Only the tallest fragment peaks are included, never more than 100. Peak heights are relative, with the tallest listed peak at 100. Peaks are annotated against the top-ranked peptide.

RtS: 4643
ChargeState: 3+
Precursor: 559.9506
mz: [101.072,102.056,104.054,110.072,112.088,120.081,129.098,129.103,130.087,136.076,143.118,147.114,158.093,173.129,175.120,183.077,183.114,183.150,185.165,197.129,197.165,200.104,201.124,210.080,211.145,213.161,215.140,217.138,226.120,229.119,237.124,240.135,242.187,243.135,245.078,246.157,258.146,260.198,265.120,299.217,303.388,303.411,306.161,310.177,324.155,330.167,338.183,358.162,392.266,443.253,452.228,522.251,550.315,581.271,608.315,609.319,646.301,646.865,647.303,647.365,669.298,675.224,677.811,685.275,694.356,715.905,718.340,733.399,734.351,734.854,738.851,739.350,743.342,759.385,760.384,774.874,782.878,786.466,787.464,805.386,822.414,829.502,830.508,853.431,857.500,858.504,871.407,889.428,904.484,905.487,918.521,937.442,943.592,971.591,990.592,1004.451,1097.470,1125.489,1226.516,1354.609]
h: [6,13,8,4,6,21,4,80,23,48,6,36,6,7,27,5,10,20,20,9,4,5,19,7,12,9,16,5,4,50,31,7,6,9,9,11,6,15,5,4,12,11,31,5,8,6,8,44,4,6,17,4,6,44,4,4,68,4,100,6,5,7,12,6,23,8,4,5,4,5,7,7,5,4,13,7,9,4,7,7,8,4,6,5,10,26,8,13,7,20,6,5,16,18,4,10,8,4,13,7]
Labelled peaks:
| m/z | ion |
|---|---|
| 101.072 | imm Q |
| 102.056 | imm E |
| 112.088 | imm R-NH3 |
| 136.076 | imm Y |
| 158.093 | y1-NH3 |
| 175.120 | y1 |
| 183.150 | a2 |
| 211.145 | b2 |
| 338.183 | y2 |
| 452.228 | y3 |
| 522.251 | y12+++ |
| 581.271 | y4 |
| 669.298 | y10-NH3++ |
| 677.811 | y10++ |
| 694.356 | y5 |
| 734.351 | y11++ |
| 734.854 | y11++ isotope |
| 743.342 | PIKEC[Carbamidomethyl]D internal |
| 782.878 | y12++ |
| 805.386 | y6-NH3 |
| 822.414 | y6 |
| 937.442 | y7 |
| 1097.470 | y8 |
| 1226.516 | y9 |
| 1354.609 | y10 |
Assignment: IPIKEC[Carbamidomethyl]DQIENYR
How sure: confident, 99%
Other contenders: -
Elemental formula: C72H116N20O24S

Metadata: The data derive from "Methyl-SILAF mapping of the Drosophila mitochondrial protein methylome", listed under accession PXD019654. Species: Drosophila melanogaster. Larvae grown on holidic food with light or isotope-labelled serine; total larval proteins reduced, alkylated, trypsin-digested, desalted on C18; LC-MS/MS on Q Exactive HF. The peptides result from digestion with trypsin. Tandem mass spectra were obtained by HCD.